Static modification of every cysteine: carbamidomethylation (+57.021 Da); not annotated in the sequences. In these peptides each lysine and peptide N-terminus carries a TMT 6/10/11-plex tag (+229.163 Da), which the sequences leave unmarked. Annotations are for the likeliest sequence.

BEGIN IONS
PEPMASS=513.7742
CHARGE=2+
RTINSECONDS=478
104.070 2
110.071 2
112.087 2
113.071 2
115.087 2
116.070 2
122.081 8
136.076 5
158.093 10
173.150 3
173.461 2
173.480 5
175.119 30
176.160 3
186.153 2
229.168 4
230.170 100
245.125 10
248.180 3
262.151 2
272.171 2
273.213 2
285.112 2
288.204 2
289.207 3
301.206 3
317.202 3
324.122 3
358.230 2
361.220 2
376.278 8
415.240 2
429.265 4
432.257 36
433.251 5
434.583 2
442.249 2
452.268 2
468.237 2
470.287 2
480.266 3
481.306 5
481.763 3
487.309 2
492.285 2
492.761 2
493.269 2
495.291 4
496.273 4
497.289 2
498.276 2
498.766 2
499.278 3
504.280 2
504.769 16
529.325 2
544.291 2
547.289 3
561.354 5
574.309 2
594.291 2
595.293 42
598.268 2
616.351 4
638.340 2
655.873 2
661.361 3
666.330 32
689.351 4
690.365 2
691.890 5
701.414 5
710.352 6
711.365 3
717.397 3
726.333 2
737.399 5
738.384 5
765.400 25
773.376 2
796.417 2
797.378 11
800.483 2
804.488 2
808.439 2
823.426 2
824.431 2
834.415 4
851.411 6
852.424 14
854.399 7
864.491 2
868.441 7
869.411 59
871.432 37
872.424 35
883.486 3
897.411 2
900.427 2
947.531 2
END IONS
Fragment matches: y1 +R (175.119); y2 +S (262.151); y3 +V (361.220); y4 +A (432.257); y5 +D (547.289); y6 +Y (710.352); b1 +S (317.202); b2 +Y (480.266); b3 +D (595.293); b4 +A (666.330); b5 +V (765.400); b6 +S (852.424); y1-NH3 (158.093); y2-NH3 (245.125); b6-H2O (834.415); a1 (289.207); a2 (452.268); a5 (737.399); a6 (824.431); prec-H2O 2+ (504.769); immonium R-NH3 (112.087); immonium Y (136.076); whole tag (230.170)
Shortlist:
#1 SYDAVSR - firm
Precursor error: -0.6 ppm; From protein: Translation initiation factor eIF2B subunit epsilon (CHLRE_12g502200v5, A0A2K3D371); Residues: 284-290; Observed mass: 1025.534 Da; Order not fixed by the main ion series: none

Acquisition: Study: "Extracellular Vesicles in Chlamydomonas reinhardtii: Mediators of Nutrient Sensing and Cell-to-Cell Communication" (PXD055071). The biological material was derived from Chlamydomonas reinhardtii. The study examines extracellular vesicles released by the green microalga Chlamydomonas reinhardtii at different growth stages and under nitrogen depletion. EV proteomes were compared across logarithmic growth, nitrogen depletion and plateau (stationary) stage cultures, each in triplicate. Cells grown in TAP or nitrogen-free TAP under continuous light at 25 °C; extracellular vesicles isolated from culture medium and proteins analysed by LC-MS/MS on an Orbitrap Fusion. Sample conditions: material: extracellular vesicles from culture medium. Digestion protease: trypsin. Spectra were acquired by HCD fragmentation; the instrument was Orbitrap Fusion.